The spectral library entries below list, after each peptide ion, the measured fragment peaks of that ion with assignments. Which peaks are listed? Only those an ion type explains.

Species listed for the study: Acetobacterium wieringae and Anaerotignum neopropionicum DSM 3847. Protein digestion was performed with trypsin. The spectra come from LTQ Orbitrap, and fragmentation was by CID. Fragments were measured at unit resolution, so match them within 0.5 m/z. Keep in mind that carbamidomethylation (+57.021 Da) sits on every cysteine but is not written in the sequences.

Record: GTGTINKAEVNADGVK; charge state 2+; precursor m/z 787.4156
303.21, 224 <y3>
412.26, 72 <b5-H2O>
489.33, 64 <y5>
572.78, 38 <y11(2+)>
603.41, 132 <y6>
672.43, 31 <b7>
702.47, 187 <y7>
703.42, 44 <y7 iso1>
708.62, 164 <y14(2+)>
743.31, 105 <b8>
744.43, 50 <b8 iso1>
759.01, 31 <y15(2+)>
778.82, 999 <parent-H2O(2+)>
813.30, 36 <y8-H2O>
831.37, 242 <y8>
832.34, 46 <y8 iso1>
872.48, 99 <b9>
873.54, 31 <b9 iso1>
902.38, 637 <y9>
903.42, 104 <y9 iso1>
971.51, 190 <b10>
972.68, 31 <b10 iso1>
1030.72, 313 <y10>
1067.72, 32 <b11-H2O>
1085.47, 57 <b11>
1126.64, 31 <y11-H2O>
1127.55, 62 <y11-NH3>
1144.55, 368 <y11>
1145.53, 97 <y11 iso1>
1156.57, 39 <b12>
1253.77, 143 <b13-H2O>
1257.54, 46 <y12>
1271.42, 405 <b13>
1272.47, 177 <b13 iso1>
1328.68, 40 <b14>
1410.53, 39 <b15-NH3>
1427.58, 117 <b15>
1428.47, 43 <b15 iso1>
P(correct): 0.99

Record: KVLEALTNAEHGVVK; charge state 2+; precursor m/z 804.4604
323.35, 79 <b3-H2O>
402.36, 102 <y4>
539.52, 314 <y5>
541.29, 100 <b5>
626.35, 79 <a6>
632.33, 406 <b12(2+)>
636.46, 158 <b6-H2O>
654.51, 275 <b6>
681.97, 999 <b13(2+) or y13-H2O(2+)>
690.98, 435 <y13(2+)>
722.48, 216 <y7-NH3 or b14-H2O(2+)>
731.48, 773 <b14(2+) or y14-H2O(2+)>
739.45, 399 <y7>
755.48, 131 <b7>
795.49, 689 <parent-H2O(2+)>
853.59, 406 <y8>
954.48, 834 <y9>
955.64, 136 <y9 iso1>
1049.50, 101 <y10-H2O>
1051.78, 100 <b10-H2O>
1067.61, 383 <y10>
1069.40, 357 <b10>
1120.74, 235 <y11-H2O>
1138.48, 832 <y11>
1139.61, 267 <y11 iso1>
1189.53, 82 <b11-NH3>
1206.52, 314 <b11>
1267.76, 366 <y12>
1362.79, 536 <b13>
1363.81, 120 <b13 iso1>
1380.93, 247 <y13>
P(correct): 0.99

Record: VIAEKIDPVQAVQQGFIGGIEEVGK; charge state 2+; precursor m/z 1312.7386
413.21, 45 <b4>
636.56, 88 <b6-H2O>
731.44, 55 <y7>
751.37, 42 <b7-H2O>
769.54, 392 <b7>
788.41, 270 <y8>
789.25, 59 <y8 iso1>
883.58, 52 <y9-H2O>
901.44, 100 <y9>
965.46, 85 <b9>
1093.64, 99 <b10>
1105.42, 243 <y11>
1106.59, 183 <y11 iso1>
1171.32, 59 <y22(2+)>
1207.01, 92 <y23(2+)>
1216.64, 145 <y12-NH3>
1233.66, 105 <y12>
1263.41, 157 <y24(2+) or b12>
1344.55, 149 <y13-NH3>
1345.66, 60 <y13-NH3 iso1>
1361.44, 186 <y13>
1391.61, 60 <b13>
1501.67, 58 <b14-H2O>
1502.84, 99 <b14-NH3>
1520.04, 84 <b14>
1531.67, 141 <y15>
1532.79, 119 <y15 iso1>
1659.62, 204 <y16>
1836.82, 276 <b17>
1837.83, 255 <b17 iso1>
1855.78, 999 <y18>
1953.85, 93 <y19-NH3>
1971.07, 348 <y19>
1972.16, 109 <y19 iso1>
P(correct): 0.90

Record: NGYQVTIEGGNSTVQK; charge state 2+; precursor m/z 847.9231
275.18, 44 <y2>
335.10, 101 <b3>
374.34, 39 <y3>
463.20, 41 <b4>
475.40, 43 <y4>
562.45, 214 <y5 or b5>
646.35, 49 <b6-NH3>
659.29, 37 <y6-NH3>
663.37, 103 <b6>
676.35, 58 <y6>
680.93, 50 <y13(2+)>
733.34, 149 <y7>
758.25, 406 <b7-H2O>
762.50, 35 <y14(2+)>
773.47, 43 <y8-NH3>
776.44, 156 <b7>
790.43, 685 <y8>
839.08, 82 <parent-H2O(2+)>
887.51, 151 <b8-H2O>
901.42, 79 <y9-H2O>
905.19, 171 <b8>
919.46, 999 <y9>
962.25, 46 <b9>
1032.57, 290 <y10>
1133.43, 936 <y11 or b11>
1220.30, 106 <b12>
1232.60, 316 <y12>
1303.61, 49 <b13-H2O>
1321.47, 53 <b13>
1342.56, 31 <y13-H2O>
1360.73, 168 <y13>
1402.47, 104 <b14-H2O>
1420.46, 133 <b14>
1530.56, 38 <b15-H2O>
1548.47, 132 <b15>
P(correct): 0.99